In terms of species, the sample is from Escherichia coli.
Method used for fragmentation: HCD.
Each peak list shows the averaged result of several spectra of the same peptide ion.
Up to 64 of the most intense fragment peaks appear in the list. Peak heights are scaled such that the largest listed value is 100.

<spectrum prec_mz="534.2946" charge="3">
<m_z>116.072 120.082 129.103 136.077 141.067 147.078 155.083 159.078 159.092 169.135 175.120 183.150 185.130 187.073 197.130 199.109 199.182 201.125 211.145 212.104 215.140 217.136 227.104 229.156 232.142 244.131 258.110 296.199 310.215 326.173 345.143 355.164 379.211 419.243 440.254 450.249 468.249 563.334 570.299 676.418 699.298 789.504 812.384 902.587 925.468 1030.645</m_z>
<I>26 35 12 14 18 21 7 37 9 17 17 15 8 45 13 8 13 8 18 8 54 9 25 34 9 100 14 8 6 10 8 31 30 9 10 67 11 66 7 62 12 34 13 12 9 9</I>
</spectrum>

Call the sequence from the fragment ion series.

With a charge of 3+, the precursor at m/z 534.2946 amounts to 1599.862 Da as a neutral molecule.

The y ions, taken from the C-terminus, build up from water plus a proton (19.018):
y1 175.120: +156.102 = R
y2 232.142: +57.022 = G
y3 379.211: +147.069 = F
y4 450.249: +71.038 = A
y5 563.334: +113.085 = L/I
y6 676.418: +113.084 = L/I
y7 789.504: +113.086 = L/I
y8 902.587: +113.083 = L/I
y9 1030.645: +128.058 = Q
Spacing between the final y ion and MH+: 570.22 = a stretch that the mass alone does not identify

Reading the b ions from the N-terminus, with a proton (1.007) as the start:
b ion 187.073: +186.066 = a gap that may be W, or A + D, or E + G (this step gives no order)
b ion 258.110: +71.037 = A
b ion 345.143: +87.033 = S
b ion 699.298: +354.155 = a stretch that the mass alone does not identify
b ion 812.384: +113.086 = L/I
b ion 925.468: +113.084 = L/I

From b 345.143, y 1030.645 and the neutral mass: 226.09 = a gap that may be E + P (this step gives no order)

These singly charged ions give only part of the sequence: [186.066 Da]AS[226.09 Da]QLLLLAFGR. Read L as L or I.

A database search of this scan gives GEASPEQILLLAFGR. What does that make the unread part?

Gap 186.066 -> GE (186.064)
Gap 226.09 -> PE (226.095)
The peptide's calculated mass is 1599.862 Da.

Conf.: near certain, 99%
Marked peaks: {"immonium F": 120.082, "a2": 159.078, "y1": 175.120, "int. LA": 185.130, "b2": 187.073, "int. PE-CO": 199.109, "int. PE": 227.104, "y2": 232.142, "b3": 258.110, "b4": 345.143, "int. PEQ": 355.164, "y3": 379.211, "y4": 450.249, "int. PEQI": 468.249, "y5": 563.334, "y6": 676.418, "b7": 699.298, "y7": 789.504, "b8": 812.384, "y8": 902.587, "b9": 925.468, "y9": 1030.645}